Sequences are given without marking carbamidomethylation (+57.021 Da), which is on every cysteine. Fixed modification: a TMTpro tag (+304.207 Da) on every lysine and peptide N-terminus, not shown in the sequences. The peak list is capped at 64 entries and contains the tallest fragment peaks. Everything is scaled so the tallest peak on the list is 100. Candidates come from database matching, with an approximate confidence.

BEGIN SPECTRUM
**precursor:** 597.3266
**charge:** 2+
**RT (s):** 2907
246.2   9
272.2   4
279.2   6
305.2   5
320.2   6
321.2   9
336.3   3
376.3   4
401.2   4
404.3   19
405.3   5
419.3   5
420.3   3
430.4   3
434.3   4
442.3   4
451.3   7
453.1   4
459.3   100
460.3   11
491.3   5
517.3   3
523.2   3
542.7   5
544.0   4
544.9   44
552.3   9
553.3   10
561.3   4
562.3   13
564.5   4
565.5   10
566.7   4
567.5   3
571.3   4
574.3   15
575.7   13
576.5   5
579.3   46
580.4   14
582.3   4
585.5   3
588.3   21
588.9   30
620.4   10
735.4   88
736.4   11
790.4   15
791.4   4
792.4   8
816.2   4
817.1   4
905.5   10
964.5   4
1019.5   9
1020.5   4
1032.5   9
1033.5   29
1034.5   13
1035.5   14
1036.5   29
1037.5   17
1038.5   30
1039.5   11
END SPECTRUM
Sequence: VSEDGINR [high]
Mods: only the fixed ones
Calculated mass: 1192.6373 Da
Intensity explained: 43%
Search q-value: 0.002
From protein: Alpha- and gamma-adaptin-binding protein p34 (AAGAB, Q6PD74)
Position in protein: 117-124
Species: Homo sapiens
Precursor neutral mass: 1192.639 Da
Order taken from the database: none
Peak identities: 272.2 [y2-NH3], 376.3 [a1], 404.3 [b1], 405.3 [b1 isotope], 442.3 [y4-NH3], 459.3 [y4], 460.3 [y4 isotope], 491.3 [b2], 574.3 [y5], 588.3 [prec-H2O 2+], 620.4 [b3], 735.4 [b4], 736.4 [b4 isotope], 790.4 [y7], 791.4 [y7 isotope], 792.4 [b5], 905.5 [b6], 1019.5 [b7], 1020.5 [b7 isotope]

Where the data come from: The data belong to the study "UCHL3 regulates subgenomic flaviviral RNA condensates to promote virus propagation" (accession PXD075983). organism=Homo sapiens. Protein cleavage by trypsin. MS2 spectra: CID, acquired on Q Exactive HF. Expect fragment mass errors of up to 0.5 m/z.